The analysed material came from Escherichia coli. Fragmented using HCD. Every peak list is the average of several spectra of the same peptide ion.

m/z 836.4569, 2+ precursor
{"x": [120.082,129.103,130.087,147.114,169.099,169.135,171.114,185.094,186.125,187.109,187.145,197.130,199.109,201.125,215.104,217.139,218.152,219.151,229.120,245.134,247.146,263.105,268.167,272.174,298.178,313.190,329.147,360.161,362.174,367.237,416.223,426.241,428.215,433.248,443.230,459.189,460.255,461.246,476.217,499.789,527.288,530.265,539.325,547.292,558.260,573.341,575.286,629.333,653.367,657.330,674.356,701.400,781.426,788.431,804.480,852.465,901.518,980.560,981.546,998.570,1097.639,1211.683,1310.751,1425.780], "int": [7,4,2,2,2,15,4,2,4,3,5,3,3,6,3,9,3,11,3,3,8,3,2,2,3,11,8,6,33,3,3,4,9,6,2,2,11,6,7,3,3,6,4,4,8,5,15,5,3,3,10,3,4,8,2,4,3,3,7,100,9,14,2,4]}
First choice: VFDVNVPLSQINQAK (high)
Modifications: none
Chemical formula: C75H122N20O23
Monoisotopic mass: 1670.8992 Da
Share of listed intensity explained: 83%
What each peak is: immonium F = 120.082, y1-H2O = 129.103, y1-NH3 = 130.087, y1 = 147.114, int(VP-CO) = 169.135, int(DV-CO) = 187.109, int(VP) = 197.130, y2-NH3 = 201.125, int(DV) = 215.104, y2 = 218.152, a2 = 219.151, b2 = 247.146, int(FD) = 263.105, int(PLS) = 298.178, int(VNV) = 313.190, int(DVN) = 329.147, b3 = 362.174, int(PLSQ) = 426.241, int(DVNV) = 428.215, a4 = 433.248, b4-H2O = 443.230, y4 = 460.255, b4 = 461.246, int(FDVN) = 476.217, y9^2 = 499.789, int(PLSQI) = 539.325, a5 = 547.292, b5-NH3 = 558.260, y5 = 573.341, b5 = 575.286, int(PLSQIN) = 653.367, b6-NH3 = 657.330, b6 = 674.356, y6 = 701.400, y7 = 788.431, y8 = 901.518, y9-H2O = 980.560, y9-NH3 = 981.546, y9 = 998.570, y10 = 1097.639, y11 = 1211.683, y12 = 1310.751, y13 = 1425.780